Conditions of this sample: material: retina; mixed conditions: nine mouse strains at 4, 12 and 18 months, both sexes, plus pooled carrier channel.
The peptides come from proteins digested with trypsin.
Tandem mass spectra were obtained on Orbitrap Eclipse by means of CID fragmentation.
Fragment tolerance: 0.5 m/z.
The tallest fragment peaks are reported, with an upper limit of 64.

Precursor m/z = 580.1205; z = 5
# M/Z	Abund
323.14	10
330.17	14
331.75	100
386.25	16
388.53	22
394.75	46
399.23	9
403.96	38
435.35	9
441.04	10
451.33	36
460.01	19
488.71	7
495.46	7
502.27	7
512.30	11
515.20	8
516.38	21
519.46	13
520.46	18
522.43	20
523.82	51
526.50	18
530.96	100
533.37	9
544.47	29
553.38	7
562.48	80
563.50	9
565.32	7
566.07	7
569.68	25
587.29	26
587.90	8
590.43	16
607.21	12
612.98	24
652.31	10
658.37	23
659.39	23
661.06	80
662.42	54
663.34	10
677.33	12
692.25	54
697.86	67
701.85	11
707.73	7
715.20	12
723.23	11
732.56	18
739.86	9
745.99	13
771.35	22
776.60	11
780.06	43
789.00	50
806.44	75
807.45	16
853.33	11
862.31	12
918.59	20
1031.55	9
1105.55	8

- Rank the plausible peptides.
  * [+304.2071]-VEGSEPTTPFNLFIGNLNPNK[+304.2071]: secure

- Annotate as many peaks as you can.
  331.75 y3^2+, 530.96 y7^2+, 562.48 a3, 661.06 y9^2+, 806.44 b5, 662.42 y3, 789.00 b12^2+, 780.06 b12-H2O^2+, 451.33 y1, 659.39 b4-H2O, 732.56 b11^2+, 807.45 b5 isotope, 590.43 b3, 862.31 b13^2+, 677.33 b4, 776.60 y4, 663.34 y3 isotope, 533.37 b2, 1105.55 b8, 515.20 b2-H2O, 553.38 b8^2+, 565.32 y2, 502.27 y6^2+